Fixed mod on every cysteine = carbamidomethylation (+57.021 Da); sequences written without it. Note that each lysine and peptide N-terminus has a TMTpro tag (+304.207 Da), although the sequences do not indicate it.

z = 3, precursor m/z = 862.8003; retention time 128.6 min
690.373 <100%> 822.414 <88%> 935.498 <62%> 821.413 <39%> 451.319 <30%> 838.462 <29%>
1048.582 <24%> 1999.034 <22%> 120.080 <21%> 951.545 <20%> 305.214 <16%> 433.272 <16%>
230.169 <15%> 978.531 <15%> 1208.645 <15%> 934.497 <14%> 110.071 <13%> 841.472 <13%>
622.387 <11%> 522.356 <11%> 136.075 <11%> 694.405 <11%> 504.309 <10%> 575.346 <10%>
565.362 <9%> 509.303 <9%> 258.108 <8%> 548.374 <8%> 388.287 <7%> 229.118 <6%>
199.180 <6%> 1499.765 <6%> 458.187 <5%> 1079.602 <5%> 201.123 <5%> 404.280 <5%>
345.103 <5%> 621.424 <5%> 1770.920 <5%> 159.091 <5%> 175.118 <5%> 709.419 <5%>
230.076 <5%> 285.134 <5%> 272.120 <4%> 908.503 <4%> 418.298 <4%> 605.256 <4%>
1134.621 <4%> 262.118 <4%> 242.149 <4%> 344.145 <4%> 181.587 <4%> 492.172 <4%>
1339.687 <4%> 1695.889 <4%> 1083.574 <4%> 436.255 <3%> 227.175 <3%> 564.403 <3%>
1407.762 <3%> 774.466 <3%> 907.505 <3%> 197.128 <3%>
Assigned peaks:
imm H: 110.071
imm F: 120.080
whole tag: 305.214
y1: 451.319
b2: 509.303
y2: 565.362
b3: 622.387
y3: 694.405
b4: 709.419
b5: 838.462
y4: 841.472
b6: 951.545
y5: 978.531
b7: 1079.602
y7: 1134.621
b8: 1208.645
b9: 1339.687
Peptide matches: {"GFLSELQEMLGVHFENK": "confident, 99%"}
Mods: only the fixed ones | Chemical formula: C105[13C]14H186N24[15N]4O33S | Mass error: -0.7 ppm | Matched intensity: 28% | Cleavages seen: 14 of 16 | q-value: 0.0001 | Protein match: NIF3-like protein 1 (Nif3l1, Q9EQ80) | Location: 344-360 | Species: Mus musculus

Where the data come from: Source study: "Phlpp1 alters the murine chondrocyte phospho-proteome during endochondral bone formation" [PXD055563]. This one is from Mus musculus. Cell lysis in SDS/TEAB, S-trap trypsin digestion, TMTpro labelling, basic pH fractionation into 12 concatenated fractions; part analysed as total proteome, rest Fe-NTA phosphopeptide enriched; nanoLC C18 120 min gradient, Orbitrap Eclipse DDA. Conditions of this sample: material: chondrocytes; extract: total protein (unenriched); fraction: 10. Digestion was done with trypsin.